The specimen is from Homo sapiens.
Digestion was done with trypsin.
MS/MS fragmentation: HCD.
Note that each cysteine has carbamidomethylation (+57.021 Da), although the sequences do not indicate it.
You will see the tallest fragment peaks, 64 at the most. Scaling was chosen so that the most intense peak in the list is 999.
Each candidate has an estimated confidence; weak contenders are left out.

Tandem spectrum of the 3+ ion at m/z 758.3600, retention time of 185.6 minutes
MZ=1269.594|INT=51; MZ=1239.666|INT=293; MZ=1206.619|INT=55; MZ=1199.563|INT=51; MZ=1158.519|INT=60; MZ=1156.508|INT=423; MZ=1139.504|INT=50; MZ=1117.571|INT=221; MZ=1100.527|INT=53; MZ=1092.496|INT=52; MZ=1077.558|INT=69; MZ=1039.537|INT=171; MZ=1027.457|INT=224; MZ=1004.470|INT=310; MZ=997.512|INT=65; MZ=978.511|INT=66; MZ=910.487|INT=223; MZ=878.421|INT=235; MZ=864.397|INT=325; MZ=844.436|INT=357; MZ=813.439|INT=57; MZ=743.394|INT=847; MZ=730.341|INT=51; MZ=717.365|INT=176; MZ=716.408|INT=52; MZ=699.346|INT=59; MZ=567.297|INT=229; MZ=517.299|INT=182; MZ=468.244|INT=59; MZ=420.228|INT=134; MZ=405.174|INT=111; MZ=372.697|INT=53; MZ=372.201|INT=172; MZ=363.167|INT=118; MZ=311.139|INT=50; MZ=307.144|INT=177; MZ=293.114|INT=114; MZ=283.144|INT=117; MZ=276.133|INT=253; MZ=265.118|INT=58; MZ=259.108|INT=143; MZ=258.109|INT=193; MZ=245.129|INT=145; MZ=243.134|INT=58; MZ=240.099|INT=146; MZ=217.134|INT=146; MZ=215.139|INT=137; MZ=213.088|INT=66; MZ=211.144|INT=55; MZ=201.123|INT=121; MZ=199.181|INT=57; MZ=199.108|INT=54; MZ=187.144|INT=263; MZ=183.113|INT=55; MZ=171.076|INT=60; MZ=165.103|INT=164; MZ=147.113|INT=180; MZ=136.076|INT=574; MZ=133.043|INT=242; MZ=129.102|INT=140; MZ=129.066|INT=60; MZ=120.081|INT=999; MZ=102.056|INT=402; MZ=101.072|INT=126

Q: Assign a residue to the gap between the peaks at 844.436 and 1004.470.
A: A residue mass of 160.031, that of cysteine (C) with carbamidomethylation, matches the observed gap of 160.034.

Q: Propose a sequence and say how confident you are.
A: FPLMLDM[+15.9949]YELCTPELQEK [probable, 95%]

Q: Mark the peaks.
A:
- 101.07: imm. Q
- 102.06: imm. E
- 120.08: imm. F
- 129.10: y1-H2O+
- 133.04: imm. C(cam)
- 136.08: imm. Y
- 147.11: y1+
- 199.11: int(TP)
- 211.14: int(PL)
- 215.14: int(EL-CO)
- 217.13: a2+
- 240.10: int(QE-H2O)
- 243.13: int(EL)
- 245.13: b2+
- 258.11: int(QE)
- 265.12: int(YE-CO)
- 293.11: int(YE)
- 372.20: y6++
- 468.24: int(PELQ)
- 517.30: y4+
- 717.37: b6+
- 743.39: y6+
- 844.44: y7+
- 864.40: b7+
- 1004.47: y8+
- 1027.46: b8+
- 1100.53: y9-NH3+
- 1156.51: b9+
- 1269.59: b10+

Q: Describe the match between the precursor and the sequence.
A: Using the theoretical m/z of 758.3561, one obtains an error of +5.1 ppm.

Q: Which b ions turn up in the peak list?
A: b2, b6, b7, b8, b9 and b10.